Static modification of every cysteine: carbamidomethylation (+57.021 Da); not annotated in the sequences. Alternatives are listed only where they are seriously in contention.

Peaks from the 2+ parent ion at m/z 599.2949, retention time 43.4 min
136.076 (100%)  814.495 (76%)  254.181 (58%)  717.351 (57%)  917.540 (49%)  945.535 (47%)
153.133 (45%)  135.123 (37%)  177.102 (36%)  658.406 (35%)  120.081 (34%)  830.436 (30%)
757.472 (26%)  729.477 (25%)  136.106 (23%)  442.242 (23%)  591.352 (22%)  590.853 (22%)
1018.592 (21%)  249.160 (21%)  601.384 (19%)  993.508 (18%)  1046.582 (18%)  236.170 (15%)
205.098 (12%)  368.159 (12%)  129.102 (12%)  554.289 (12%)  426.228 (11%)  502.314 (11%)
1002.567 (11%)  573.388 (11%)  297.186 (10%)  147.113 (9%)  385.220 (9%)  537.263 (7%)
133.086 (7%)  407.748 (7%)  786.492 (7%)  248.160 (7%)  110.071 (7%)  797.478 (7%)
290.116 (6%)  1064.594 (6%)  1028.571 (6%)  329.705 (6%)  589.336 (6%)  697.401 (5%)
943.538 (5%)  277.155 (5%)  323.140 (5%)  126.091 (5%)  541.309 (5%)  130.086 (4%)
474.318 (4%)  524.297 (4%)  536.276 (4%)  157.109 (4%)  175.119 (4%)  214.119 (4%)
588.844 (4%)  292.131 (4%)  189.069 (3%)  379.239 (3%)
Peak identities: 153.133 y1+ +K[Label:13C(6)] | 297.186 y3+ +GS | 426.228 y4+ +E | 554.289 y5+ +Q | 717.351 y6+ +Y | 830.436 y7+ +I | 993.508 y8+ +Y | 205.098 b2+ +GF | 368.159 b3+ +Y | 135.123 y1-H2O+ | 136.106 y1-NH3+ | 536.276 y5-H2O+ | 537.263 y5-NH3+ | 177.102 a2+ | 120.081 immonium F | 136.076 immonium Y
Best candidate: GFYIYQEGSK[Label:13C(6)] [probable, 90%]
Chemical formula: C50[13C]6H78N12O17
Monoisotopic mass: 1196.5809 Da
Explained intensity: 40%
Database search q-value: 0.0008
From protein: Trifunctional enzyme subunit alpha, mitochondrial (Hadha, Q8BMS1)
Residues: 635-644

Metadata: Biological source: Mus musculus. The sample: material: liver; genotype: Acsf3 knockdown (sh-Acsf3); time: 21 hour; extract: anti-malonyl-lysine antibody enrichment; spike-in: heavy SILAC liver reference mix. Proteins were proteolysed with trypsin. Setup: Orbitrap Exploris 480, HCD.